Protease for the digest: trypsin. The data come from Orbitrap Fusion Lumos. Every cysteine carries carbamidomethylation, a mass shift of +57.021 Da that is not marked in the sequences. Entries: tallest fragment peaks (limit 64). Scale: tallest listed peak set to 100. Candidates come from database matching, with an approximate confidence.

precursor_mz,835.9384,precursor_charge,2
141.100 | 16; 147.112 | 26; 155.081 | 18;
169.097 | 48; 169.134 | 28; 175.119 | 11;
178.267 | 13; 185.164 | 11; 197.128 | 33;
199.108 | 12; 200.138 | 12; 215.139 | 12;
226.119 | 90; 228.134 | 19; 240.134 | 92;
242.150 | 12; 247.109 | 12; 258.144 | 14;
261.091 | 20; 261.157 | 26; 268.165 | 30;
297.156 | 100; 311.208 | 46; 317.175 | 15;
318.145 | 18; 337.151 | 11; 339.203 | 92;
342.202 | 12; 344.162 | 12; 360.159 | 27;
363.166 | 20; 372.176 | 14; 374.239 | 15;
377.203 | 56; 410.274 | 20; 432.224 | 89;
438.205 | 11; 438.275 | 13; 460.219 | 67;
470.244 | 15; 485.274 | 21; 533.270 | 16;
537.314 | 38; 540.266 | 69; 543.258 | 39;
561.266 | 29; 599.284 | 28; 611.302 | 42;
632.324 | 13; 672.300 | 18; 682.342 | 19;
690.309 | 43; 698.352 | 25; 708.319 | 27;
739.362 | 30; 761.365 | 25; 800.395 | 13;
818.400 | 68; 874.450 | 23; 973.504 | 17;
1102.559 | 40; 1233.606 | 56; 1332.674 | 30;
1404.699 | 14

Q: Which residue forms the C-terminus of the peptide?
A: Lysine [K].

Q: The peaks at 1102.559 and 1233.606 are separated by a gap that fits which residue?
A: The step is 131.047; methionine (M) has residue mass 131.040 and matches it.

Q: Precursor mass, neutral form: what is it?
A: (m/z − 1.00728) × 2 = 1669.862 Da.

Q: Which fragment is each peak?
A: y1 +K (147.112) | y2 +N (261.157) | y3 +L (374.239) | y5 +EE (632.324) | y6 +E (761.365) | y7 +L (874.450) | y9 +EV (1102.559) | y10 +M (1233.606) | y11 +V (1332.674) | b2 +VP (197.128) | b3 +A (268.165) | b4 +A (339.203) | b5 +V (438.275) | b7 +ME (698.352) | y4-H2O (485.274) | a2 (169.134) | a4 (311.208) | a5 (410.274) | PAA internal (240.134) | AAV internal (242.150) | EVL internal (342.202) | VME internal (360.159) | LEE internal (372.176) | PAAVM internal (470.244) | PAAVME internal (599.284)

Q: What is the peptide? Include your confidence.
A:
  VPAAVMEVLEEELNK (confidence 0.99)

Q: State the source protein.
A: Lon protease homolog, mitochondrial (g.29287, A0A1B6G104, Cuerna arida), residues 448 to 462; it is shared, with other genes numbering 1.

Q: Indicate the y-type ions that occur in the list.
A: y1, y2, y3, y5, y6, y7, y9, y10 and y11.

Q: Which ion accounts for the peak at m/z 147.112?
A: m/z 147.112 is identified as y1, representing the last residue (K), charge 1+.